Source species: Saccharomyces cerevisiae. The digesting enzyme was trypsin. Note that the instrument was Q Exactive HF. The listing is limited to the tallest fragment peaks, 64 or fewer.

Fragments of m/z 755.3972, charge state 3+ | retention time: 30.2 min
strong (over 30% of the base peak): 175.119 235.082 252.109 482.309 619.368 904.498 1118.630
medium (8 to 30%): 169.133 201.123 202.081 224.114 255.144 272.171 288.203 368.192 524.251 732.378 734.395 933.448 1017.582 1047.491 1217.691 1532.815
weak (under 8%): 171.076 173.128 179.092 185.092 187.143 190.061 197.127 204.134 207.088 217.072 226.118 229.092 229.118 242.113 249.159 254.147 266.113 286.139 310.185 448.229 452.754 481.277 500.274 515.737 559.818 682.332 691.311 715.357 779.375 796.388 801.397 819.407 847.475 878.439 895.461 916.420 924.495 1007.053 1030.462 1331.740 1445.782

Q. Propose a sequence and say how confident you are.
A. NHPVGNLSNNVTLGIDHPIPR 0.90

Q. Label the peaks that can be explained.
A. [(619.368, "y5"), (252.109, "b2"), (235.082, "b2-NH3"), (1118.630, "y10"), (482.309, "y4"), (904.498, "y8"), (175.119, "y1"), (1017.582, "y9"), (272.171, "y2"), (734.395, "y6"), (169.133, "PV-CO internal"), (1047.491, "b10"), (224.114, "a2"), (368.192, "PVGN internal"), (732.378, "b7"), (933.448, "b9"), (1532.815, "y14"), (524.251, "b10++"), (255.144, "y2-NH3"), (201.123, "LS internal"), (202.081, "SN internal"), (1217.691, "y11"), (801.397, "b8-H2O"), (819.407, "b8"), (1007.053, "y19++"), (1331.740, "y12"), (197.127, "PV internal"), (847.475, "y7"), (254.147, "PVG internal"), (452.754, "y8++"), (173.128, "LS-CO internal"), (448.229, "b4"), (229.092, "NN internal"), (515.737, "b10-NH3++"), (715.357, "b7-NH3"), (481.277, "PVGNL internal"), (916.420, "b9-NH3"), (1030.462, "b10-NH3"), (310.185, "y5++"), (1445.782, "y13"), (229.118, "ID internal"), (286.139, "GID internal"), (559.818, "y10++")]

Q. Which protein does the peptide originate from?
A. Putative transcription factor SEF1 (SEF1, P34228), residues 985 to 1005.

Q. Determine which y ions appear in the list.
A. y1, y2, y4, y5, y6, y7, y8, y9, y10, y11, y12, y13, y14 and y19.

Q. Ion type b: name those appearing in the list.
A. b2, b4, b7, b8, b9 and b10.